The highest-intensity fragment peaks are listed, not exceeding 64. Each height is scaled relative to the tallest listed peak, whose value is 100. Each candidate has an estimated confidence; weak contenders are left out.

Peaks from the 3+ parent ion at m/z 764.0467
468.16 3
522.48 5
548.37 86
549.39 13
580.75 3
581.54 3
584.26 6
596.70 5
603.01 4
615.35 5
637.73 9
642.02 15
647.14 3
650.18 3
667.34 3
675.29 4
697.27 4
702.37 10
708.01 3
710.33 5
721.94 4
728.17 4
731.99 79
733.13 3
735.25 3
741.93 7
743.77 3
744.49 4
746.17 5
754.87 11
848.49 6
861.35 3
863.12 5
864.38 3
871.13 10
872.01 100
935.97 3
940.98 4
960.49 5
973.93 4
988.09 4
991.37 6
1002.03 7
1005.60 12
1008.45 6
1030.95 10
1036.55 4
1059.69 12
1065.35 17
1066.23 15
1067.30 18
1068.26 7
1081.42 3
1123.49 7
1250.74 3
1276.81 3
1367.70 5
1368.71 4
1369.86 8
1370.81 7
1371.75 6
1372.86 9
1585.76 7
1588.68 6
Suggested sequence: (+304.21)-DAK(+304.21)EDDC(+57.02)GQDPYIR [firm, 99%]
Modifications: a TMTpro tag on the N-terminus, a TMTpro tag on K3 and carbamidomethylation on C7
Formula: C84[13C]14H154N22[15N]4O34S
Calculated monoisotopic mass: 2289.1193 Da
Precursor error: -0.4 ppm
Share of listed intensity explained: 40%
Protein's organism: Homo sapiens
Precursor neutral mass: 2289.118 Da
Stretches of unproven order: A2-K3, E4-D5, G8-D10, P11-Y12, I13-R14
Fragment matches: 548.37 = y4+, 549.39 = y4+ isotope, 642.02 = b6++, 721.94 = b7++, 848.49 = y7+, 872.01 = b10++, 935.97 = y13++, 1002.03 = b12++, 1008.45 = y8+, 1123.49 = y9+, 1367.70 = y11+, 1368.71 = y11+ isotope

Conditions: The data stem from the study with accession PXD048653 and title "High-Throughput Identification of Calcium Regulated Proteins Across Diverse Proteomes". Organism of origin: Homo sapiens. Proteome integral solubility alteration (PISA) thermal stability assays were used to find proteins whose thermostability changes with calcium, across human cell lysate, yeast lysate and mouse mitochondria. In these runs, HEK293T lysates treated with EGTA, calcium, magnesium or calcium plus magnesium were heated over a 42-62 °C gradient, and the soluble fractions were TMTpro-multiplexed and fractionated. HEK293T lysate mixed with EGTA, CaCl2, MgCl2 or both, heated 42-62 °C, soluble fraction collected; reduced, alkylated, SP3 cleanup, LysC/trypsin digestion, TMTpro labelling, fractionation; Orbitrap Eclipse LC-MS/MS. Conditions of this sample: strain: HEK293T; material: cell lysate, soluble fraction after heating; treatment: thermal gradient 42-62 °C (PISA); fraction: 3. Cleavage enzyme: trypsin. The instrument was Orbitrap Eclipse, and the fragmentation method was CID. Fragment m/z values are accurate only to about 0.5.